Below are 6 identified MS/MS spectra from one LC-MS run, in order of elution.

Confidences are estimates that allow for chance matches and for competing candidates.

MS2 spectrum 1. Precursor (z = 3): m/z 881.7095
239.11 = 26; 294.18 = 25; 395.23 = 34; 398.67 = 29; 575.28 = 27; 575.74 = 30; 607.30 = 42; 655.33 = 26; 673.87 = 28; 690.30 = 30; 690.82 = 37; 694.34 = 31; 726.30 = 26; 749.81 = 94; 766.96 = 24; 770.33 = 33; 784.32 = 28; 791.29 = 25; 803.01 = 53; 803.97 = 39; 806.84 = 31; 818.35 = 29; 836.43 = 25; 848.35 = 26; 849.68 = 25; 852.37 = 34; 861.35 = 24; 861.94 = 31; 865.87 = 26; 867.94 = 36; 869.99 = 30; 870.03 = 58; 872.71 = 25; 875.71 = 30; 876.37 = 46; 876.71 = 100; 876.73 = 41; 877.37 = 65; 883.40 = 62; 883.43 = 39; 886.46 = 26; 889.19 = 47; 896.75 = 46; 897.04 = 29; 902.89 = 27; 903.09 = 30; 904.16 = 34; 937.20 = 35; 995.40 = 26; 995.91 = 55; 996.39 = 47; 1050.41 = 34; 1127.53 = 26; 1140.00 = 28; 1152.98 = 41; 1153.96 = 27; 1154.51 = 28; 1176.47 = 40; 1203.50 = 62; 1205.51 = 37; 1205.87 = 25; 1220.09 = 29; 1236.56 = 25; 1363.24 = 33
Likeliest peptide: THTGEKPYAC[Carbamidomethyl]PHC[Carbamidomethyl]SYC[Carbamidomethyl]SPDTFK (90%)
Chemical formula: C113H163N31O37S3; Calculated mass: 2642.0988 Da; Intensity explained: 17%; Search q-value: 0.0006; Neutral mass: 2642.107 Da
Peak labels:
239.11 = 26 = none; 294.18 = 25 = y2; 395.23 = 34 = y3; 398.67 = 29 = none; 575.28 = 27 = none; 575.74 = 30 = none; 607.30 = 42 = y5; 655.33 = 26 = none; 673.87 = 28 = none; 690.30 = 30 = b12^2; 690.82 = 37 = none; 694.34 = 31 = y6; 726.30 = 26 = none; 749.81 = 94 = y12^2; 766.96 = 24 = none; 770.33 = 33 = b13^2; 784.32 = 28 = none; 791.29 = 25 = none; 803.01 = 53 = none; 803.97 = 39 = none; 806.84 = 31 = none; 818.35 = 29 = none; 836.43 = 25 = none; 848.35 = 26 = none; 849.68 = 25 = none; 852.37 = 34 = none; 861.35 = 24 = none; 861.94 = 31 = none; 865.87 = 26 = none; 867.94 = 36 = none; 869.99 = 30 = none; 870.03 = 58 = none; 872.71 = 25 = none; 875.71 = 30 = precursor-H2O^3; 876.37 = 46 = none; 876.71 = 100 = none; 876.73 = 41 = none; 877.37 = 65 = none; 883.40 = 62 = none; 883.43 = 39 = none; 886.46 = 26 = none; 889.19 = 47 = none; 896.75 = 46 = none; 897.04 = 29 = none; 902.89 = 27 = none; 903.09 = 30 = none; 904.16 = 34 = none; 937.20 = 35 = none; 995.40 = 26 = y16^2; 995.91 = 55 = y16^2 iso1; 996.39 = 47 = none; 1050.41 = 34 = none; 1127.53 = 26 = none; 1140.00 = 28 = none; 1152.98 = 41 = none; 1153.96 = 27 = none; 1154.51 = 28 = none; 1176.47 = 40 = none; 1203.50 = 62 = none; 1205.51 = 37 = none; 1205.87 = 25 = none; 1220.09 = 29 = none; 1236.56 = 25 = none; 1363.24 = 33 = none

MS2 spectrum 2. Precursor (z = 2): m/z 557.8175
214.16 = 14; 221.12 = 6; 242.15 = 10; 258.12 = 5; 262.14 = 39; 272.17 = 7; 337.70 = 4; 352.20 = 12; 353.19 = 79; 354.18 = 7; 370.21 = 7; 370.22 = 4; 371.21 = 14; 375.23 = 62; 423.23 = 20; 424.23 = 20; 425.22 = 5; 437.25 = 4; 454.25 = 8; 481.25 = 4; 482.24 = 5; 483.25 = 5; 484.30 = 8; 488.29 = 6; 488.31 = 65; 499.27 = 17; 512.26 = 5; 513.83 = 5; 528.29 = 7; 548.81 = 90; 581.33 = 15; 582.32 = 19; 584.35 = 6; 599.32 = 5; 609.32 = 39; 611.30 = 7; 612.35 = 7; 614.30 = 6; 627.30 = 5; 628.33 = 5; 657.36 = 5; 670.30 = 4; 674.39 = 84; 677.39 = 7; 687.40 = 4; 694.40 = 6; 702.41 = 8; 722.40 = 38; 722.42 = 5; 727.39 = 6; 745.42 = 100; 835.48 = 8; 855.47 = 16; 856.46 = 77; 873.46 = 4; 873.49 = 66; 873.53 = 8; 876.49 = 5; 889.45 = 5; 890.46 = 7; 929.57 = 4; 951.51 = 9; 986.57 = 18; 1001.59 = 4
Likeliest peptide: QIQAWLLDK (99%)
Chemical formula: C52H83N13O14; Calculated mass: 1113.6182 Da; Intensity explained: 78%; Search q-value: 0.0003; Neutral mass: 1113.620 Da
Peak labels:
214.16 = 14 = a2; 221.12 = 6 = none; 242.15 = 10 = b2; 258.12 = 5 = internal-AW; 262.14 = 39 = y2; 272.17 = 7 = none; 337.70 = 4 = y5^2; 352.20 = 12 = b3-H2O; 353.19 = 79 = b3-NH3; 354.18 = 7 = none; 370.21 = 7 = b3; 370.22 = 4 = none; 371.21 = 14 = internal-AWL; 375.23 = 62 = y3; 423.23 = 20 = b4-H2O; 424.23 = 20 = none; 425.22 = 5 = none; 437.25 = 4 = y7^2; 454.25 = 8 = none; 481.25 = 4 = none; 482.24 = 5 = none; 483.25 = 5 = none; 484.30 = 8 = internal-AWLL; 488.29 = 6 = none; 488.31 = 65 = y4; 499.27 = 17 = internal-IQAW; 512.26 = 5 = none; 513.83 = 5 = none; 528.29 = 7 = internal-WLLD; 548.81 = 90 = precursor-H2O^2; 581.33 = 15 = none; 582.32 = 19 = none; 584.35 = 6 = none; 599.32 = 5 = none; 609.32 = 39 = b5-H2O; 611.30 = 7 = none; 612.35 = 7 = none; 614.30 = 6 = none; 627.30 = 5 = none; 628.33 = 5 = none; 657.36 = 5 = y5-NH3; 670.30 = 4 = none; 674.39 = 84 = y5; 677.39 = 7 = none; 687.40 = 4 = none; 694.40 = 6 = none; 702.41 = 8 = none; 722.40 = 38 = b6-H2O; 722.42 = 5 = none; 727.39 = 6 = none; 745.42 = 100 = y6; 835.48 = 8 = b7-H2O; 855.47 = 16 = y7-H2O; 856.46 = 77 = y7-NH3; 873.46 = 4 = none; 873.49 = 66 = y7; 873.53 = 8 = none; 876.49 = 5 = none; 889.45 = 5 = none; 890.46 = 7 = none; 929.57 = 4 = none; 951.51 = 9 = none; 986.57 = 18 = y8; 1001.59 = 4 = none

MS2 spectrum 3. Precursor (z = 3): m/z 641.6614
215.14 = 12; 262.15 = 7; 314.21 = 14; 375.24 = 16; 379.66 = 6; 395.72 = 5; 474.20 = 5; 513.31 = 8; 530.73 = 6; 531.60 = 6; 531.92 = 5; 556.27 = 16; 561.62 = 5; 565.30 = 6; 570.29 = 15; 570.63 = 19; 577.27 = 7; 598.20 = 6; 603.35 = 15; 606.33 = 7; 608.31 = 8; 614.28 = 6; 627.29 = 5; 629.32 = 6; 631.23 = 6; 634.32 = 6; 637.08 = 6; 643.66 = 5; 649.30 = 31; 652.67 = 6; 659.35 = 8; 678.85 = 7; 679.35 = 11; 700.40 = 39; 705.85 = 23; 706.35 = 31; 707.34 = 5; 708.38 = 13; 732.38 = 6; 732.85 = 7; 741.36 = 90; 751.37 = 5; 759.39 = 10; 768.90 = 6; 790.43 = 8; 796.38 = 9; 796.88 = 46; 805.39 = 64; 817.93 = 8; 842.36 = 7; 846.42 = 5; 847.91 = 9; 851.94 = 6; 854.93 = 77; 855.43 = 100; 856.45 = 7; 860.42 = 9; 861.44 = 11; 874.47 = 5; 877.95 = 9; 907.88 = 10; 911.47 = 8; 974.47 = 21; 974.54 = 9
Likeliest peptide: TLVQALADHNC[Carbamidomethyl]PIDLSR (99%)
Chemical formula: C81H135N25O27S; Calculated mass: 1921.9680 Da; Intensity explained: 71%; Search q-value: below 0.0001; Neutral mass: 1921.962 Da
Peak labels:
215.14 = 12 = b2; 262.15 = 7 = y2; 314.21 = 14 = b3; 375.24 = 16 = y3; 379.66 = 6 = none; 395.72 = 5 = none; 474.20 = 5 = none; 513.31 = 8 = b5; 530.73 = 6 = none; 531.60 = 6 = none; 531.92 = 5 = none; 556.27 = 16 = y9^2; 561.62 = 5 = none; 565.30 = 6 = none; 570.29 = 15 = y15^3; 570.63 = 19 = y15^3 iso1; 577.27 = 7 = none; 598.20 = 6 = none; 603.35 = 15 = y5; 606.33 = 7 = none; 608.31 = 8 = none; 614.28 = 6 = none; 627.29 = 5 = none; 629.32 = 6 = none; 631.23 = 6 = none; 634.32 = 6 = none; 637.08 = 6 = none; 643.66 = 5 = none; 649.30 = 31 = y11^2; 652.67 = 6 = none; 659.35 = 8 = none; 678.85 = 7 = none; 679.35 = 11 = none; 700.40 = 39 = y6; 705.85 = 23 = y12^2; 706.35 = 31 = y12^2 iso1; 707.34 = 5 = none; 708.38 = 13 = none; 732.38 = 6 = none; 732.85 = 7 = y13-NH3^2; 741.36 = 90 = y13^2; 751.37 = 5 = none; 759.39 = 10 = none; 768.90 = 6 = none; 790.43 = 8 = none; 796.38 = 9 = y14-H2O^2; 796.88 = 46 = y14-NH3^2; 805.39 = 64 = y14^2; 817.93 = 8 = none; 842.36 = 7 = none; 846.42 = 5 = y15-NH3^2; 847.91 = 9 = none; 851.94 = 6 = none; 854.93 = 77 = y15^2; 855.43 = 100 = y15^2 iso1; 856.45 = 7 = none; 860.42 = 9 = y7; 861.44 = 11 = none; 874.47 = 5 = none; 877.95 = 9 = none; 907.88 = 10 = none; 911.47 = 8 = y16^2; 974.47 = 21 = y8; 974.54 = 9 = none

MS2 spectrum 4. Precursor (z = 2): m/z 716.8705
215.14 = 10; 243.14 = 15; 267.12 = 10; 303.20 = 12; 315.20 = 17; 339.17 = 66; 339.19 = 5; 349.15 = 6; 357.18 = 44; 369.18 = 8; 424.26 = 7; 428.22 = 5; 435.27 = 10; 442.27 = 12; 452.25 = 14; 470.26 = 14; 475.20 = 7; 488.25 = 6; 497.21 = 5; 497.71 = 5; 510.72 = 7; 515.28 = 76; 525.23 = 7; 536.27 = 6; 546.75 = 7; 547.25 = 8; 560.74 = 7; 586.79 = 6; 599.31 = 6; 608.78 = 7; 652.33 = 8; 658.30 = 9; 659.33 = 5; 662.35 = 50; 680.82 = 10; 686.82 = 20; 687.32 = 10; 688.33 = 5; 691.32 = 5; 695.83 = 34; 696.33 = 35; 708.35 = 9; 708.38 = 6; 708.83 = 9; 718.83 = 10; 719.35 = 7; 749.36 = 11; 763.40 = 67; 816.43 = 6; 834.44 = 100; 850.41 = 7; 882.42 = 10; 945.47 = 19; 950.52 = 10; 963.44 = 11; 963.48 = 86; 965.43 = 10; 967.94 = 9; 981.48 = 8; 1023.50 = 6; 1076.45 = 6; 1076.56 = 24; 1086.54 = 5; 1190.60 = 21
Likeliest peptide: EINLEATFPDGVK (99%)
Chemical formula: C64H101N15O22; Calculated mass: 1431.7246 Da; Intensity explained: 63%; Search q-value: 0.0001; Neutral mass: 1431.726 Da
Peak labels:
215.14 = 10 = a2; 243.14 = 15 = b2; 267.12 = 10 = none; 303.20 = 12 = y3; 315.20 = 17 = none; 339.17 = 66 = b3-H2O; 339.19 = 5 = none; 349.15 = 6 = none; 357.18 = 44 = b3; 369.18 = 8 = internal-PDGV; 424.26 = 7 = none; 428.22 = 5 = internal-NLEA; 435.27 = 10 = none; 442.27 = 12 = a4; 452.25 = 14 = b4-H2O; 470.26 = 14 = b4; 475.20 = 7 = none; 488.25 = 6 = none; 497.21 = 5 = none; 497.71 = 5 = none; 510.72 = 7 = none; 515.28 = 76 = y5; 525.23 = 7 = none; 536.27 = 6 = none; 546.75 = 7 = none; 547.25 = 8 = none; 560.74 = 7 = none; 586.79 = 6 = none; 599.31 = 6 = b5; 608.78 = 7 = none; 652.33 = 8 = b6-H2O; 658.30 = 9 = none; 659.33 = 5 = none; 662.35 = 50 = y6; 680.82 = 10 = none; 686.82 = 20 = none; 687.32 = 10 = none; 688.33 = 5 = none; 691.32 = 5 = none; 695.83 = 34 = none; 696.33 = 35 = none; 708.35 = 9 = precursor-NH3^2; 708.38 = 6 = none; 708.83 = 9 = none; 718.83 = 10 = none; 719.35 = 7 = none; 749.36 = 11 = none; 763.40 = 67 = y7; 816.43 = 6 = y8-H2O; 834.44 = 100 = y8; 850.41 = 7 = none; 882.42 = 10 = none; 945.47 = 19 = y9-H2O; 950.52 = 10 = none; 963.44 = 11 = none; 963.48 = 86 = y9; 965.43 = 10 = none; 967.94 = 9 = none; 981.48 = 8 = none; 1023.50 = 6 = none; 1076.45 = 6 = none; 1076.56 = 24 = y10; 1086.54 = 5 = none; 1190.60 = 21 = y11

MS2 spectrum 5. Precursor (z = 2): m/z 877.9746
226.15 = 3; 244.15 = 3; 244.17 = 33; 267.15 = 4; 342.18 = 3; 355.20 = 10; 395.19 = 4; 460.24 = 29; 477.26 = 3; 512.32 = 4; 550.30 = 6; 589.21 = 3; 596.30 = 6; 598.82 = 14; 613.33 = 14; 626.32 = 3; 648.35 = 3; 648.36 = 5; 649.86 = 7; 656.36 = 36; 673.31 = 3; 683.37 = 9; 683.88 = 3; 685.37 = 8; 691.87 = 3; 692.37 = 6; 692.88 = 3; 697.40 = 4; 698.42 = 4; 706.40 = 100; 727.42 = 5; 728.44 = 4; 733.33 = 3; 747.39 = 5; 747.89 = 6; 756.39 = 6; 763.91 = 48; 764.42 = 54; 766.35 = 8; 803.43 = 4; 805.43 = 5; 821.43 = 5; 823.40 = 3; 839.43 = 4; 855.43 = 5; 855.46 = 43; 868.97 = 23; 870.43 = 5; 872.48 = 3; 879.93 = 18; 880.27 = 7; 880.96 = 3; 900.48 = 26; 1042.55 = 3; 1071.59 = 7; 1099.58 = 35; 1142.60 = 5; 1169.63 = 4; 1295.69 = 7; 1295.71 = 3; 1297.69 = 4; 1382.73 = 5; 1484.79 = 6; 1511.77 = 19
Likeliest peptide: IDDLRLEPFPVSEPK (99%)
Chemical formula: C80H127N19O25; Calculated mass: 1753.9251 Da; Intensity explained: 78%; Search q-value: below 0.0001; Neutral mass: 1753.935 Da
Peak labels:
226.15 = 3 = y2-H2O; 244.15 = 3 = none; 244.17 = 33 = y2; 267.15 = 4 = none; 342.18 = 3 = none; 355.20 = 10 = none; 395.19 = 4 = none; 460.24 = 29 = y4; 477.26 = 3 = none; 512.32 = 4 = internal-LRLE; 550.30 = 6 = b9^2; 589.21 = 3 = none; 596.30 = 6 = b5-NH3; 598.82 = 14 = b10^2; 613.33 = 14 = b5; 626.32 = 3 = none; 648.35 = 3 = none; 648.36 = 5 = b11^2; 649.86 = 7 = y11^2; 656.36 = 36 = y6; 673.31 = 3 = none; 683.37 = 9 = b12-NH3^2; 683.88 = 3 = none; 685.37 = 8 = none; 691.87 = 3 = b12^2; 692.37 = 6 = none; 692.88 = 3 = none; 697.40 = 4 = y12-H2O^2; 698.42 = 4 = none; 706.40 = 100 = y12^2; 727.42 = 5 = none; 728.44 = 4 = none; 733.33 = 3 = none; 747.39 = 5 = b13-H2O^2; 747.89 = 6 = b13-H2O^2 iso1; 756.39 = 6 = b13^2; 763.91 = 48 = y13^2; 764.42 = 54 = y13^2 iso1; 766.35 = 8 = none; 803.43 = 4 = y7; 805.43 = 5 = none; 821.43 = 5 = y14^2; 823.40 = 3 = none; 839.43 = 4 = none; 855.43 = 5 = none; 855.46 = 43 = b7; 868.97 = 23 = precursor-H2O^2; 870.43 = 5 = none; 872.48 = 3 = none; 879.93 = 18 = none; 880.27 = 7 = none; 880.96 = 3 = none; 900.48 = 26 = y8; 1042.55 = 3 = none; 1071.59 = 7 = a9; 1099.58 = 35 = b9; 1142.60 = 5 = y10; 1169.63 = 4 = none; 1295.69 = 7 = b11; 1295.71 = 3 = none; 1297.69 = 4 = none; 1382.73 = 5 = b12; 1484.79 = 6 = none; 1511.77 = 19 = b13

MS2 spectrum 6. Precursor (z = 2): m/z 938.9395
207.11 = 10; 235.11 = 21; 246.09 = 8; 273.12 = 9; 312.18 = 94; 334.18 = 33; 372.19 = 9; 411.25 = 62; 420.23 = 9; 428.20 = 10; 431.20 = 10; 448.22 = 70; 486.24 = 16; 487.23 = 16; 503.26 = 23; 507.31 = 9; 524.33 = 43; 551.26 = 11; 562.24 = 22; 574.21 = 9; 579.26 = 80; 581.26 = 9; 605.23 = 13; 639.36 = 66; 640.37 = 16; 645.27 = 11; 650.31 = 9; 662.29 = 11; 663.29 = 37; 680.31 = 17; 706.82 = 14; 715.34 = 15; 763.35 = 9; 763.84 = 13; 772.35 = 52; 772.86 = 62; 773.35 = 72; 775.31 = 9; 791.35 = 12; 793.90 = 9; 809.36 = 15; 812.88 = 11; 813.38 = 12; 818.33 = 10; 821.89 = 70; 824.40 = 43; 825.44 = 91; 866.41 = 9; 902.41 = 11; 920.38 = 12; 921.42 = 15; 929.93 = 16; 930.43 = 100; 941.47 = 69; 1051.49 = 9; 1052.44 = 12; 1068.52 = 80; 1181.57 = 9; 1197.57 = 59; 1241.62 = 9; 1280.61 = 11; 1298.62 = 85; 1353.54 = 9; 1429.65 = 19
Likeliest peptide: SFVNMTEQDWDLVHR (99%)
Chemical formula: C82H121N23O26S; Calculated mass: 1875.8574 Da; Intensity explained: 77%; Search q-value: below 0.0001; Neutral mass: 1875.864 Da
Peak labels:
207.11 = 10 = a2; 235.11 = 21 = b2; 246.09 = 8 = internal-NM; 273.12 = 9 = none; 312.18 = 94 = y2; 334.18 = 33 = b3; 372.19 = 9 = none; 411.25 = 62 = y3; 420.23 = 9 = a4; 428.20 = 10 = none; 431.20 = 10 = b4-NH3; 448.22 = 70 = b4; 486.24 = 16 = none; 487.23 = 16 = none; 503.26 = 23 = none; 507.31 = 9 = y4-NH3; 524.33 = 43 = y4; 551.26 = 11 = a5; 562.24 = 22 = b5-NH3; 574.21 = 9 = none; 579.26 = 80 = b5; 581.26 = 9 = none; 605.23 = 13 = none; 639.36 = 66 = y5; 640.37 = 16 = none; 645.27 = 11 = none; 650.31 = 9 = none; 662.29 = 11 = b6-H2O; 663.29 = 37 = b6-NH3; 680.31 = 17 = b6; 706.82 = 14 = y11-NH3^2; 715.34 = 15 = y11^2; 763.35 = 9 = y12-H2O^2; 763.84 = 13 = y12-NH3^2; 772.35 = 52 = y12^2; 772.86 = 62 = y12^2 iso1; 773.35 = 72 = none; 775.31 = 9 = none; 791.35 = 12 = b7-H2O; 793.90 = 9 = none; 809.36 = 15 = b7; 812.88 = 11 = y13-H2O^2; 813.38 = 12 = y13-NH3^2; 818.33 = 10 = none; 821.89 = 70 = y13^2; 824.40 = 43 = none; 825.44 = 91 = y6; 866.41 = 9 = none; 902.41 = 11 = none; 920.38 = 12 = b8-NH3; 921.42 = 15 = none; 929.93 = 16 = precursor-H2O^2; 930.43 = 100 = precursor-NH3^2; 941.47 = 69 = none; 1051.49 = 9 = y8-NH3; 1052.44 = 12 = b9; 1068.52 = 80 = y8; 1181.57 = 9 = none; 1197.57 = 59 = y9; 1241.62 = 9 = none; 1280.61 = 11 = y10-H2O; 1298.62 = 85 = y10; 1353.54 = 9 = b11; 1429.65 = 19 = y11

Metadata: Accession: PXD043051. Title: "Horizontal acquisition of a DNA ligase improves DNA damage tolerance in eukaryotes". The sample under study is from Adineta vaga. Sample details: material: whole animal soluble protein extract. The digest was prepared with trypsin. Instrument of acquisition: timsTOF Pro.